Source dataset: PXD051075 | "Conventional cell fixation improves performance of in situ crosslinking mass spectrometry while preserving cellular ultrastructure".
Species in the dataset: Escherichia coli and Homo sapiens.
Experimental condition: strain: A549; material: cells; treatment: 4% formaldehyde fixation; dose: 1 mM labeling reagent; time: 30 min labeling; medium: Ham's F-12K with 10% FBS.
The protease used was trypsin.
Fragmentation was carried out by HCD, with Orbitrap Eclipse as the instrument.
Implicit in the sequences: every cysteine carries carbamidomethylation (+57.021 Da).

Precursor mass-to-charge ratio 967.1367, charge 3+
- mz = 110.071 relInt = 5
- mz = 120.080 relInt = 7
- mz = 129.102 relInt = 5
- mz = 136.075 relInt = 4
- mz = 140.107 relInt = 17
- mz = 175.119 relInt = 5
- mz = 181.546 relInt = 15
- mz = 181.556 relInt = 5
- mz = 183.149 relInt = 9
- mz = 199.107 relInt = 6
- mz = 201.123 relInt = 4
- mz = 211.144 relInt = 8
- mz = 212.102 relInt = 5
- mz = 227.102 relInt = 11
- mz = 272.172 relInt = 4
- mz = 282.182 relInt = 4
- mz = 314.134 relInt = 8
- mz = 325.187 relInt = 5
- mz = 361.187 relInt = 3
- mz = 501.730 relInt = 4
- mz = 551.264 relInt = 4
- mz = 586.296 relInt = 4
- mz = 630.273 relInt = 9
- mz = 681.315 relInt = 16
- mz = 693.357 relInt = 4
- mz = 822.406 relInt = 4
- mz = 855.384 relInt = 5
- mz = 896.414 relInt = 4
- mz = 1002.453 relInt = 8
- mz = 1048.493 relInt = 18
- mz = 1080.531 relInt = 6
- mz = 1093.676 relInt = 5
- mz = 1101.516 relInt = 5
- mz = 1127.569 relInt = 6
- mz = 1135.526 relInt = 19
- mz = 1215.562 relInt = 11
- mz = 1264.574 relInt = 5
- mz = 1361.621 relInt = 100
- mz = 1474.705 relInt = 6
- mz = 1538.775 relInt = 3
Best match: DSENK(prop)GPAFVNPLIPESPEEEELFR
Confidence: 0.60
Other candidates: something else (confidence 0.40)
Observed mass: 2898.388 Da
Fragment matches:
- 120.080: imm F
- 175.119: y1
- 183.149: internal PL-CO
- 199.107: internal PE-CO
- 211.144: internal PL
- 212.102: internal NP
- 227.102: internal PE
- 314.134: internal PES
- 325.187: internal NPL
- 361.187: internal FVN
- 501.730: b9++
- 551.264: b10++
- 630.273: b5
- 681.315: y11++
- 693.357: y5
- 822.406: y6
- 855.384: b8
- 1002.453: b9
- 1048.493: y8
- 1101.516: b10
- 1135.526: y9
- 1215.562: b11
- 1264.574: y10
- 1361.621: y11
- 1474.705: y12
- 1538.775: b14